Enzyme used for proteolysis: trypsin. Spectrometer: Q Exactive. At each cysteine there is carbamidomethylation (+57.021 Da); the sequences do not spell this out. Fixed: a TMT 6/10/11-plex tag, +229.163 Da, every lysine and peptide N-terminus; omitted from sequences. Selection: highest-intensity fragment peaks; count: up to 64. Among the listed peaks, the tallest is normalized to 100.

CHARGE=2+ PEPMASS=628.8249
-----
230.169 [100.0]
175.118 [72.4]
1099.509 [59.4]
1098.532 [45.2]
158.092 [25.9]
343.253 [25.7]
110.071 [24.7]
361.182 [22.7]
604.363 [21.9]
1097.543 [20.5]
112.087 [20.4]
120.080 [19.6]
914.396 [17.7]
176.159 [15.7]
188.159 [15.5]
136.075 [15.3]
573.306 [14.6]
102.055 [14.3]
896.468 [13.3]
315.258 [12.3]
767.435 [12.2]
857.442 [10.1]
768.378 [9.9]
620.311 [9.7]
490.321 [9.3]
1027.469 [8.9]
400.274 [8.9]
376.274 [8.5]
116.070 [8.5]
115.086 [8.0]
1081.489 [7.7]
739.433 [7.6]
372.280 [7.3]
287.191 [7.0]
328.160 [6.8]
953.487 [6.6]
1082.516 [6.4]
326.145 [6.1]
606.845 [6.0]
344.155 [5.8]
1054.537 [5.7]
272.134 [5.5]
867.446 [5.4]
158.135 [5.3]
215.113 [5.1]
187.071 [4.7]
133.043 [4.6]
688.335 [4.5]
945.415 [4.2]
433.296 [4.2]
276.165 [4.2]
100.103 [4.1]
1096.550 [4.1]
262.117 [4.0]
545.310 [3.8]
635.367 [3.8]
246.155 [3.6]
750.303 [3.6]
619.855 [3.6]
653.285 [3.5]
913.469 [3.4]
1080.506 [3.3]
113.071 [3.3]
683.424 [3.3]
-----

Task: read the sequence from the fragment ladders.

The uncharged mass of the precursor at m/z 628.8249 (2+) is 1255.635 Da.

y ladder, read from the C-terminal end, beginning with water plus a proton (19.018):
y1 175.118: +156.100 = R
y? 361.182: +186.064 = possibly W, or A + D, or E + G
y? 653.285: +292.103 = possibly E + Y
y? 914.396: +261.111 = possibly F + N
MH+ exceeds the last y ion by 342.25, corresponding to L/I with the terminal +229.16

The b series goes from the N-terminus, and its starting value is a proton (1.007):
b1 343.253: +342.246 = L/I with the terminal +229.16
b2 490.321: +147.068 = F
b3 604.363: +114.042 = N
b5 896.468: +292.105 = possibly E + Y
b6 953.487: +57.019 = G
Step from the final b ion to the whole peptide (MH+ - H2O): 285.14 = possibly E + R, or V + W

Given the precursor mass, the b ion at 953.487 and the y ion at 175.118 break bonds that are 129.04 apart: E

Partial sequence: LFN<gap 292.105>GER. L stands for leucine or isoleucine, which have the same mass.

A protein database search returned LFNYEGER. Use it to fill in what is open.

292.105: YE, 292.106 by calculation
Calculated mass 1255.640 Da; observed 1255.635 Da.

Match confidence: secure
Explained peaks:
* 102.055 = immonium E
* 112.087 = immonium R-17
* 120.080 = immonium F
* 136.075 = immonium Y
* 158.092 = y1-17
* 175.118 = y1
* 230.169 = cleaved tag
* 315.258 = a1
* 343.253 = b1
* 344.155 = y3-17
* 361.182 = y3
* 490.321 = b2
* 604.363 = b3
* 620.311 = prec-17^2+
* 653.285 = y5
* 750.303 = y6-17
* 896.468 = b5
* 914.396 = y7
* 953.487 = b6